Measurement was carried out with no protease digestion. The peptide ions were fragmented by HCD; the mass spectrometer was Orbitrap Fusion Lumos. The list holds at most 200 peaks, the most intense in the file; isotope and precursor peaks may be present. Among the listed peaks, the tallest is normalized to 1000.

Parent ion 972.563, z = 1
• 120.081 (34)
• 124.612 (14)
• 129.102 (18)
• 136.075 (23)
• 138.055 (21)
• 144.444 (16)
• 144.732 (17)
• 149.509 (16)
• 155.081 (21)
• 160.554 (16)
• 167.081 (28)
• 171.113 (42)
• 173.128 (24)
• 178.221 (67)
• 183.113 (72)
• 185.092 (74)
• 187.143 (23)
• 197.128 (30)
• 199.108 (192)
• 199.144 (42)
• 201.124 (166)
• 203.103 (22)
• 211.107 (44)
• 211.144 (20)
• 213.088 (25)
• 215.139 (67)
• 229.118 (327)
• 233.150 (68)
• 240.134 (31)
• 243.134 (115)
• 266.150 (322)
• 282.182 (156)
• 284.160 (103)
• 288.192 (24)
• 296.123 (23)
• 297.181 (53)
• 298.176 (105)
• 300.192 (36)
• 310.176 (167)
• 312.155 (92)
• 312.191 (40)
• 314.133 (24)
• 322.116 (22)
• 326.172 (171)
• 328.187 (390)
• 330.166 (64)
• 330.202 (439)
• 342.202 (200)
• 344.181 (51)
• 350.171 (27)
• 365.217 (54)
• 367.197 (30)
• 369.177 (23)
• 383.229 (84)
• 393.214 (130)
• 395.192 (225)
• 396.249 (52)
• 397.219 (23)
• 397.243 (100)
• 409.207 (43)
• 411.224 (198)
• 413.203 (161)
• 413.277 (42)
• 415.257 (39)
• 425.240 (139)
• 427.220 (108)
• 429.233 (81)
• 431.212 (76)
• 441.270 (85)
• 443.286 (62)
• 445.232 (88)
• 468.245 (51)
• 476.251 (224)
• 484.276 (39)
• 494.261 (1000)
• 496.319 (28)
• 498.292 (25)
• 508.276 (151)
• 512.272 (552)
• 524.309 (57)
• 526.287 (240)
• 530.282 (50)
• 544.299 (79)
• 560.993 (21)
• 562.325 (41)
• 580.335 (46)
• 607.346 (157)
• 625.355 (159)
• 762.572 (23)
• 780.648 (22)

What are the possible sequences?
EVVTTIPTI [almost certain]

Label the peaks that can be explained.
233.150: y2+, 330.202: y3+, 443.286: y4+, 229.118: b2+, 328.187: b3+, 429.233: b4+, 530.282: b5+, 215.139: y2-H2O+, 312.191: y3-H2O+, 411.224: b4-H2O+, 512.272: b5-H2O+, 625.355: b6-H2O+, 201.124: a2+, 300.192: a3+, 415.257: int VTTI